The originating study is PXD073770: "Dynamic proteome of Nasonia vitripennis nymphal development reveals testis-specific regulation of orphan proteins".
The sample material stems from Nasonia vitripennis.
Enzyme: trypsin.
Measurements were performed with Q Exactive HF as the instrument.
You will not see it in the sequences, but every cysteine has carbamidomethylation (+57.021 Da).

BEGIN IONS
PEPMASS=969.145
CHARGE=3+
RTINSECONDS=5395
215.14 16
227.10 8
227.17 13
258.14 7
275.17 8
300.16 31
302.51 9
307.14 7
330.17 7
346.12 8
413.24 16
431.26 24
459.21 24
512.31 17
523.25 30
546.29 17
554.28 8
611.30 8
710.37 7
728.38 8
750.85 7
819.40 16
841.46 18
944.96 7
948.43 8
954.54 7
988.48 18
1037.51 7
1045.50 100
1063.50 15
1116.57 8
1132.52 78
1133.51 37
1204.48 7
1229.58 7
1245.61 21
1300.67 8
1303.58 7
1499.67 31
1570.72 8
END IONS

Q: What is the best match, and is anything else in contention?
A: ADILVSELLGSFGDNELSPECLDGVQK (confidence 0.99)

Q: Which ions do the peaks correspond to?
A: {"227.10": "int(PE)", "227.17": "int(IL)", "258.14": "y2-NH3", "275.17": "y2", "300.16": "b3", "330.17": "int(SEL)", "413.24": "b4", "431.26": "y4", "512.31": "b5", "523.25": "y9++", "546.29": "y5", "710.37": "b7-H2O", "728.38": "b7", "819.40": "y7", "841.46": "b8", "948.43": "y8", "954.54": "b9", "1045.50": "y9", "1132.52": "y10", "1245.61": "y11"}

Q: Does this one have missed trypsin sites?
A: No site was missed.

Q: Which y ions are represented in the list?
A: y2, y4, y5, y7, y8, y9, y10 and y11.

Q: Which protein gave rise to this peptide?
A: Protein arginine N-methyltransferase (100115766, A0A7M7G5J0), residues 420 to 446.